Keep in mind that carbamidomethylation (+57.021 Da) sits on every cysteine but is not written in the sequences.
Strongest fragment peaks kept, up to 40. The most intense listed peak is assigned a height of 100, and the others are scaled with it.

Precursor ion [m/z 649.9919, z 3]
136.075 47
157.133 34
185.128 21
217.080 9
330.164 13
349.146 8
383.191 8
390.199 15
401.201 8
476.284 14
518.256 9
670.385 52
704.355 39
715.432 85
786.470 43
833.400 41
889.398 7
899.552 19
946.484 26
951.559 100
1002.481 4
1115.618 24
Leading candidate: LADQPNSYLLESVQGGEK
Reliability: 90%
Formula: C84H134N22O31
Cleavages seen: 7 of 17
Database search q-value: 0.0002
Observed mass: 1946.954 Da
Residues whose order the peaks leave open: L1-A2, D3-Y8, S12-V13, G15-K18
Identified fragments:
ion	m/z
Y immonium	136.075
a2	157.133
b2	185.128
internal-LES	330.164
y4	390.199
y5	518.256
y7	704.355
y8	833.400
b8	889.398
y9	946.484
b9	1002.481

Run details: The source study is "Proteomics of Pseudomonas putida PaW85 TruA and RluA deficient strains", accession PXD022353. The biological material was derived from Pseudomonas putida KT2440. Sample details: strain: PaW85 (KT2440 isogenic); material: whole cells; genotype: rluA deletion; medium: M9 glucose + casamino acids; time: mid-log phase. The peptides result from digestion with trypsin. Instrument for these spectra: LTQ Orbitrap XL.